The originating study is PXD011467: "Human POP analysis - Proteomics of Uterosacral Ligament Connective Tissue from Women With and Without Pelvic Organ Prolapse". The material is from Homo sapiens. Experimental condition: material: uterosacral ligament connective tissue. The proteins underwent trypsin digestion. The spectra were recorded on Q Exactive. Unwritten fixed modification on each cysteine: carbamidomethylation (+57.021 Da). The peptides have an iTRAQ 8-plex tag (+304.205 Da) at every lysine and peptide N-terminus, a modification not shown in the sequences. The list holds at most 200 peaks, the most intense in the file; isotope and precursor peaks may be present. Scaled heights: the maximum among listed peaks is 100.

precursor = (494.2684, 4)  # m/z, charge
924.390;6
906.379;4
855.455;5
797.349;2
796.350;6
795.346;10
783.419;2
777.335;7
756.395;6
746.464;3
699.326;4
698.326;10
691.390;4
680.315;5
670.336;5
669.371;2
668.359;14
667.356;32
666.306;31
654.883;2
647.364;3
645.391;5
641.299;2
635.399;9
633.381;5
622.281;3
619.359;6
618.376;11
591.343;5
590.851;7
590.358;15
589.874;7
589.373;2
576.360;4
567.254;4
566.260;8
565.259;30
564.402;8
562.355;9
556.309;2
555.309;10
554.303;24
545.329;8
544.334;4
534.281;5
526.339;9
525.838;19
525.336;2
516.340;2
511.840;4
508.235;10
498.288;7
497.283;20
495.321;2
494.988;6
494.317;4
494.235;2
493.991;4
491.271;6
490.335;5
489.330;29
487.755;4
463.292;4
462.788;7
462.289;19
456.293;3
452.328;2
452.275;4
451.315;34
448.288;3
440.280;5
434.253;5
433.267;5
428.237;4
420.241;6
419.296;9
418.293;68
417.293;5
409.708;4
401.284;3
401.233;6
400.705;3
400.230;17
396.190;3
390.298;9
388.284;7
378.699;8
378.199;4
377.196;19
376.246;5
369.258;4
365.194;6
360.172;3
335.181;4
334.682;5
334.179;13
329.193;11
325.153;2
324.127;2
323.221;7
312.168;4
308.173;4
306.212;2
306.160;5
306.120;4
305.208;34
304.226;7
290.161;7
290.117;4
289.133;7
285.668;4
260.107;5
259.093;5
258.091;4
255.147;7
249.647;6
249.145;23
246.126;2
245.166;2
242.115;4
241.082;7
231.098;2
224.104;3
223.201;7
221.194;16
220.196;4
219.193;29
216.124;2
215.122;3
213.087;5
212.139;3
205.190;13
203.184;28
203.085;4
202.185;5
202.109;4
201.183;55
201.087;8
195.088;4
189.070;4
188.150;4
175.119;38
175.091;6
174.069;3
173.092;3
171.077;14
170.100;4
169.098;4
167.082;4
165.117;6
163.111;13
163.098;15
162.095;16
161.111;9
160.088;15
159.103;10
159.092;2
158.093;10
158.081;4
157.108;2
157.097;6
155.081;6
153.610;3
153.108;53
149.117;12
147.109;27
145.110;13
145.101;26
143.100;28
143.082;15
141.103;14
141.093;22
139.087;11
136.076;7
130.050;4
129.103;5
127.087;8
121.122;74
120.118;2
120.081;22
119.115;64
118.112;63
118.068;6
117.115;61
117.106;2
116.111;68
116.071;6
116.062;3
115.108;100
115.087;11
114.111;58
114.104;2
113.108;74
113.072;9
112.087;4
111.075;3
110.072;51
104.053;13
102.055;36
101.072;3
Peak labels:
y1: 175.119
y2: 306.160
y3: 377.196
y4: 508.235
y5: 565.259
y6: 666.306
y7: 795.346
y8: 924.390
b1: 418.293
b2: 489.330
b3: 618.376
b4^2+: 525.838
b5^2+: 590.358
b6^2+: 654.883
y1-H2O: 157.108
y1-NH3: 158.093
y2-NH3: 289.133
y3-NH3: 360.172
y7-H2O: 777.335
y8-H2O: 906.379
y9-NH3^2+: 670.336
a1: 390.298
internal GMA: 260.107
internal TGM: 290.117
internal EKE: 691.390
imm E: 102.055
imm M: 104.053
imm R-NH3: 112.087
tag reporter: 113.108
tag reporter: 114.104
tag reporter: 114.111
tag reporter: 115.108
tag reporter: 116.111
tag reporter: 117.106
tag reporter: 117.115
tag reporter: 118.112
tag reporter: 119.115
tag reporter: 120.118
tag reporter: 121.122
y3 isotope: 378.199
b1 isotope: 419.296
b2 isotope: 490.335
b4^2+ isotope: 526.339
y5 isotope: 566.260
y7 isotope: 796.350
y7 2nd isotope: 797.349
Interpretation: LAEKEETGMAMR, probability 0.99
Modifications: only the fixed ones | Theoretical neutral mass: 1973.0535 Da | Matched intensity: 43% | Taxon: Homo sapiens | Residues the ladder does not order: none